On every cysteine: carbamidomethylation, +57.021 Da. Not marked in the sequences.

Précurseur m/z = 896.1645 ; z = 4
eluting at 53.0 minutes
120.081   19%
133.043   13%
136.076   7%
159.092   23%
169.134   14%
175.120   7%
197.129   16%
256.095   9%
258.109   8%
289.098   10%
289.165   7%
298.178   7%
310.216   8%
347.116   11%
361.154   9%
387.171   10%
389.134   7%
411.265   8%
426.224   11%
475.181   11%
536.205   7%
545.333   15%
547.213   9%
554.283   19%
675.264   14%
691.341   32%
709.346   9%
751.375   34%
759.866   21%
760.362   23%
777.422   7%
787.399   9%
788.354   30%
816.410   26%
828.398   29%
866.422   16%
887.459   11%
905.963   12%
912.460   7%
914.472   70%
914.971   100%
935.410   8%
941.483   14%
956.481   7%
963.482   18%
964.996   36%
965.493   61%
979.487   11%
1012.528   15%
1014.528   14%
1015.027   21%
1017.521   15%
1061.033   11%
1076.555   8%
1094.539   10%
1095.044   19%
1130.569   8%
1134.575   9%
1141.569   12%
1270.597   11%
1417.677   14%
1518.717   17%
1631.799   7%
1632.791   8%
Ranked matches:
#1 AEWCQIFDGTDACVTPVLTFEEALHHQHNR, 99%
Modifications: only the fixed ones
Elemental formula: C156H229N45O49S2
Precursor error: +1.0 ppm
Protein match: Alpha-methylacyl-CoA racemase (Amacr, O09174)
Organism: Mus musculus
Order not fixed by the main ion series: A1-W3, C4-Q5, D8-A12, P16-V17
Explained peaks: 120.081 immonium F; 133.043 immonium C(cam); 159.092 immonium W; 169.134 internal PV-CO; 175.120 y1; 197.129 internal PV; 289.098 internal CQ; 289.165 y2; 298.178 internal VTP; 310.216 internal PVL; 347.116 internal WC; 361.154 internal CVT; 387.171 b3; 389.134 internal DGTD; 411.265 internal TPVL; 426.224 y3; 475.181 internal WCQ; 554.283 y4; 675.264 b5; 691.341 y5; 709.346 y11^2; 759.866 y12^2; 760.362 y12^2+i; 788.354 b6; 816.410 y13^2; 828.398 y6; 905.963 y15-NH3^2; 914.472 y15^2; 914.971 y15^2+i; 935.410 b7; 941.483 y7; 956.481 y16-NH3^2; 964.996 y16^2; 965.493 y16^2+i; 1012.528 y8; 1014.528 y17^2; 1015.027 y17^2+i; 1094.539 y18^2; 1095.044 y18^2+i; 1141.569 y9; 1270.597 y10; 1417.677 y11; 1518.717 y12; 1631.799 y13; 1632.791 y13+i

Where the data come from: Organism(s): Mus musculus. The sample: material: liver; extract: carbamyl-lysine peptide immunoenrichment. Digestion of the proteins employed trypsin. Instrument: Orbitrap Fusion Lumos, HCD.